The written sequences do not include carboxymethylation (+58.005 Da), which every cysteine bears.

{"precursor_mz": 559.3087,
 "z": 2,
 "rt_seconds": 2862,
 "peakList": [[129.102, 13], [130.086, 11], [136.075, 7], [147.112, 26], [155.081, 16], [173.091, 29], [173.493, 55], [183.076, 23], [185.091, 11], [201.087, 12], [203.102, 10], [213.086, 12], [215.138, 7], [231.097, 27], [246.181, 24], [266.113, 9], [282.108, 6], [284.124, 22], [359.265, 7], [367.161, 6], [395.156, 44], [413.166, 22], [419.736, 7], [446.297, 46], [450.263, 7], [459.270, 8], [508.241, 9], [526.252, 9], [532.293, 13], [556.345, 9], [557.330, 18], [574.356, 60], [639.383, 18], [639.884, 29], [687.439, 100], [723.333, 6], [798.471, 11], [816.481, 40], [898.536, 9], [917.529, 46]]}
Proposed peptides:
- EATELQSIVK (confidence 99%)
Modified residues: none
Molecular formula: C48H84N12O18
Matched intensity: 70%
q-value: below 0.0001
Precursor neutral mass: 1116.603 Da
Annotated peaks: 687.439 -> y6 | 574.356 -> y5 | 917.529 -> y8 | 446.297 -> y4 | 816.481 -> y7 | 173.091 -> a2 | 231.097 -> int. TE | 147.112 -> y1 | 246.181 -> y2 | 183.076 -> b2-H2O | 284.124 -> b3-H2O | 413.166 -> b4-H2O | 557.330 -> y5-NH3 | 129.102 -> y1-H2O | 213.086 -> int. TE-H2O | 201.087 -> b2 | 798.471 -> y7-H2O | 130.086 -> y1-NH3 | 203.102 -> int. TE-CO | 526.252 -> b5-H2O | 556.345 -> y5-H2O | 459.270 -> y8++ | 450.263 -> y8-H2O++ | 359.265 -> y3

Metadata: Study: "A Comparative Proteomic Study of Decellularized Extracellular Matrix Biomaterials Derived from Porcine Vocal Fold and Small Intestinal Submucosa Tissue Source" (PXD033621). Sample: Sus scrofa. Experimental condition: material: vocal fold; treatment: decellularized. Enzyme: trypsin. Mass spectrometer: Orbitrap Fusion.